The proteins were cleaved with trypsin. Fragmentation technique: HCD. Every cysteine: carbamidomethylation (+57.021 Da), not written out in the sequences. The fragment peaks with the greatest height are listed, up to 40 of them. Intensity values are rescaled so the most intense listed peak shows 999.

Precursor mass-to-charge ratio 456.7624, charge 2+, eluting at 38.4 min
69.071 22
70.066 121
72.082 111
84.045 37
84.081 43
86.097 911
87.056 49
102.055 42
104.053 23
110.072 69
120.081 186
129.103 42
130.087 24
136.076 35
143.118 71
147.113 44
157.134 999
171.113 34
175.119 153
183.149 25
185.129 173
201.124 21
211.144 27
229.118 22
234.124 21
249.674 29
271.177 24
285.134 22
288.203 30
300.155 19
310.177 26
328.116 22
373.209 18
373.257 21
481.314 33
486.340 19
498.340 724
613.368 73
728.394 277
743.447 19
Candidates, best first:
- AIDDPLLR (98%)
Modifications: none
Chemical formula: C40H69N11O13
Precursor mass error: +2.9 ppm
Share of listed intensity explained: 79%
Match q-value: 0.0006
Observed mass: 911.510 Da
Cleavage: one end was not made by the enzyme
Stretches of unproven order: A1-I2, P5-L6
Peaks accounted for:
69.071 22 unknown
70.066 121 immonium P
72.082 111 unknown
84.045 37 unknown
84.081 43 unknown
86.097 911 immonium L/I
87.056 49 unknown
102.055 42 unknown
104.053 23 unknown
110.072 69 unknown
120.081 186 unknown
129.103 42 unknown
130.087 24 unknown
136.076 35 unknown
143.118 71 unknown
147.113 44 unknown
157.134 999 a2
171.113 34 unknown
175.119 153 y1
183.149 25 PL-CO internal
185.129 173 b2
201.124 21 ID-CO internal
211.144 27 PL internal
229.118 22 ID internal
234.124 21 unknown
249.674 29 y4^2
271.177 24 y2-NH3
285.134 22 unknown
288.203 30 y2
300.155 19 b3
310.177 26 unknown
328.116 22 DDP internal
373.209 18 unknown
373.257 21 unknown
481.314 33 y4-NH3
486.340 19 unknown
498.340 724 y4
613.368 73 y5
728.394 277 y6
743.447 19 unknown